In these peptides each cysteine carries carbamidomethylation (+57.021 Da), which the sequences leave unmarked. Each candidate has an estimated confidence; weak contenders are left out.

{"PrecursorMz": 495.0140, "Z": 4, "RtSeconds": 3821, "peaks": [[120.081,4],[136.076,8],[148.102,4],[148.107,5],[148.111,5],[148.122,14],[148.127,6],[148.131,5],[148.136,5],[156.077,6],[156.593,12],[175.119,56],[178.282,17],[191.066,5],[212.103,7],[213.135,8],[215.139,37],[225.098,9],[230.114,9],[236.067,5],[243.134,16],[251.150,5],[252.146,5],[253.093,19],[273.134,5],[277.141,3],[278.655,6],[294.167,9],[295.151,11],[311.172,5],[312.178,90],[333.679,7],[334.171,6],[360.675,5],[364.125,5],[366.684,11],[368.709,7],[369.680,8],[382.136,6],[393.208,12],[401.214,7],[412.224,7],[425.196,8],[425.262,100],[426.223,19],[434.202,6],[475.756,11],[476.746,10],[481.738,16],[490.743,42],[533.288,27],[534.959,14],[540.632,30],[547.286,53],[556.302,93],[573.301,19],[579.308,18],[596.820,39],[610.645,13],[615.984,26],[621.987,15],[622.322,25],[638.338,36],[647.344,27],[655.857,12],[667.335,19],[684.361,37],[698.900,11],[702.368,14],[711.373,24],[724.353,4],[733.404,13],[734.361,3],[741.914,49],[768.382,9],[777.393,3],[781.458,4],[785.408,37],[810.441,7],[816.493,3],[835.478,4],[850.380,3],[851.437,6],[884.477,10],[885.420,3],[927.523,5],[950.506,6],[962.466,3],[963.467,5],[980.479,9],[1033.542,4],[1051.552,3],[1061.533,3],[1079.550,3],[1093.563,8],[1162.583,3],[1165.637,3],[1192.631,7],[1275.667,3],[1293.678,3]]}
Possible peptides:
#1 IEDHSIRELVTQMIHR, probability 99%
Modifications: none
Molecular formula: C84H141N27O26S
Monoisotopic mass: 1976.0262 Da
Explained intensity: 73%
Bonds covered: 13 of 15
From protein: Phosphoinositide 3-kinase regulatory subunit 4 (PIK3R4, Q99570)
Position in protein: 281-296
Measured neutral mass: 1976.027 Da
Stretches of unproven order: S5-R7
Labelled peaks: y2 2+ = 156.593; y1 = 175.119; int TQ-H2O = 212.103; y3 2+ = 213.135; a2 = 215.139; int HS = 225.098; int TQ = 230.114; b2 = 243.134; int IH = 251.150; int DH = 253.093; y4 2+ = 278.655; y2-H2O = 294.167; y2-NH3 = 295.151; y2 = 312.178; y5-NH3 2+ = 334.171; int EDH-H2O = 364.125; int EDH = 382.136; y6 2+ = 393.208; y3 = 425.262; b7 2+ = 426.223; b8-H2O 2+ = 481.738; b8 2+ = 490.743; y13 3+ = 540.632; b9 2+ = 547.286; y4 = 556.302; b10 2+ = 596.820; y15 3+ = 621.987; y15 3+ isotope = 622.322; b11-H2O 2+ = 638.338; b11 2+ = 647.344; y5-NH3 = 667.335; y5 = 684.361; b12-H2O 2+ = 702.368; b12 2+ = 711.373; y12-NH3 2+ = 733.404; y12 2+ = 741.914; y6-NH3 = 768.382; y6 = 785.408; y13 2+ = 810.441; b7 = 851.437; y7 = 884.477; b8-H2O = 962.466; b8 = 980.479; b9 = 1093.563; b10 = 1192.631; b11-H2O = 1275.667; b11 = 1293.678

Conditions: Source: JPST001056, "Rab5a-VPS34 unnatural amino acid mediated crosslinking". The sample derives from Homo sapiens. Sample conditions: material: SDS-PAGE gel band of crosslinked product (~126 kDa); treatment: crosslinking with Rab5a(Q79L)-GTP carrying BrCO6K at position 84; crosslinking partner: VPS34 complex II. The protease here was trypsin. The instrument in this experiment was Orbitrap Fusion Lumos.